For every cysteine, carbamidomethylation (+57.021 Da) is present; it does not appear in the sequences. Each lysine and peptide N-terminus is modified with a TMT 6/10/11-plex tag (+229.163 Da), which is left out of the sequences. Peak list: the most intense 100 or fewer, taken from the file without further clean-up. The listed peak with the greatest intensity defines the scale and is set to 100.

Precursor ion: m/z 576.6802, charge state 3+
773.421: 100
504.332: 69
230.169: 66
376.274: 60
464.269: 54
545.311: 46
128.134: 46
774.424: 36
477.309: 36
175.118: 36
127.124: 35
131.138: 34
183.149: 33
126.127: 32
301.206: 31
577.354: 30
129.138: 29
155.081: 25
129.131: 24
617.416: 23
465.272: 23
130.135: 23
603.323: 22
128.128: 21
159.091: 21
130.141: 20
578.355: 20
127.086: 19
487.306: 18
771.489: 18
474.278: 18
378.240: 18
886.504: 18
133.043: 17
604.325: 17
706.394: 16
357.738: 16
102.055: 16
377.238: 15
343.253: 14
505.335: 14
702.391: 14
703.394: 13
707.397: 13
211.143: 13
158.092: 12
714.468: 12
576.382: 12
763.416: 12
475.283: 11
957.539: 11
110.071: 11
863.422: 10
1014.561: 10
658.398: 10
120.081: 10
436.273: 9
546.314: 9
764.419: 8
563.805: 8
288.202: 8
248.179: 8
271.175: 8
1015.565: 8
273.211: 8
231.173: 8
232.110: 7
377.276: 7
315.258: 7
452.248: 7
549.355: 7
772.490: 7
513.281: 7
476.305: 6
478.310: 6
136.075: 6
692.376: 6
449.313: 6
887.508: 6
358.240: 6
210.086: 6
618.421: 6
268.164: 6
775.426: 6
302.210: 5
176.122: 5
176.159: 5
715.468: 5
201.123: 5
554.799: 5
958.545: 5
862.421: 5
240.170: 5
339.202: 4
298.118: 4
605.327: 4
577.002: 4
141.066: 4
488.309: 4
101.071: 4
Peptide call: LSDIDLAGPLQK
Confidence: almost certain, 99%
Close rivals: none in contention
PTMs: only the fixed ones | Calculated mass: 1727.0235 Da | Precursor mass error: -2.7 ppm | Residues whose order the peaks leave open: S2-D3
Labelled peaks: 101.071 imm Q; 126.127 tag reporter; 127.124 tag reporter; 128.128 tag reporter; 128.134 tag reporter; 129.131 tag reporter; 129.138 tag reporter; 130.135 tag reporter; 130.141 tag reporter; 131.138 tag reporter; 230.169 whole tag; 231.173 whole tag M+1; 268.164 int(GPL); 315.258 a1; 339.202 int(PLQ); 343.253 b1; 357.738 y4^2; 358.240 y4^2 M+1; 376.274 y1; 377.276 y1 M+1; 487.306 y2-NH3; 488.309 y2-NH3 M+1; 504.332 y2; 505.335 y2 M+1; 545.311 b3; 546.314 b3 M+1; 617.416 y3; 618.421 y3 M+1; 658.398 b4; 714.468 y4; 715.468 y4 M+1; 771.489 y5; 772.490 y5 M+1; 773.421 b5; 774.424 b5 M+1; 775.426 b5 M+2; 886.504 b6; 887.508 b6 M+1; 957.539 b7; 958.545 b7 M+1; 1014.561 b8; 1015.565 b8 M+1

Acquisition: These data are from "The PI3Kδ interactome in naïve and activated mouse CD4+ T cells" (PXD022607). Material from Mus musculus was analysed. Conditions of this sample: material: CD4+ T cell blasts; extract: streptavidin affinity purification; mixed: p110δ-AviTag vs control pull-down, unstimulated vs TCR-stimulated. Peptides were produced with trypsin as the protease. Measured on Q Exactive Plus (HCD).